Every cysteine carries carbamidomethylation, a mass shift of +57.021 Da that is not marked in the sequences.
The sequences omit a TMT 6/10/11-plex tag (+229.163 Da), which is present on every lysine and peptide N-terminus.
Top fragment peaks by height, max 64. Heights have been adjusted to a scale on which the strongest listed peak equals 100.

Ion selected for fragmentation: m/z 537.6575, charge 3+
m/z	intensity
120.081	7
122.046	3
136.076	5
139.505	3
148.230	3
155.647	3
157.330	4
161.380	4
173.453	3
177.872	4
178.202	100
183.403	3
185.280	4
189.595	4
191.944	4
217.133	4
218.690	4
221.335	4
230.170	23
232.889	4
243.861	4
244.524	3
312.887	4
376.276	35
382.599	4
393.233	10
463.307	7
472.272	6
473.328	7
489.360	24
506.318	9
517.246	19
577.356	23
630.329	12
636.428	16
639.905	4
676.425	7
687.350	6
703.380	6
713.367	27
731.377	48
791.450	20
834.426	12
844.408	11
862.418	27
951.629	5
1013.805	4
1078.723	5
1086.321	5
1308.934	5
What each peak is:
- y1, 376.276
- y2, 489.360
- y3, 636.428
- b1, 393.233
- b2, 506.318
- b3, 577.356
- b4, 676.425
- b5, 791.450
- F immonium, 120.081
- Y immonium, 136.076
- whole tag, 230.170
Match: YLAVDSPFLK
Confidence: confident, 99%
PTMs: only the fixed ones
Molecular formula: C72[13C]8H125N13[15N]2O19
Calculated mass: 1609.9485 Da
Precursor error: +1.3 ppm
Matched intensity: 31%
Bonds covered: 8 of 9
Organism: Mus musculus
Observed mass: 1609.951 Da

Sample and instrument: The sample is from Mus musculus. Experimental condition: run type: fraction series; material: liver; genotype: Hlcs floxed; time: 24 h fasted; tmt mix: eGFP-injected control and iCre-injected Hlcs liver knockout; fraction: 11. Peptides were generated by digestion with trypsin. The instrument in this experiment was Orbitrap Fusion Lumos; ions were fragmented by HCD.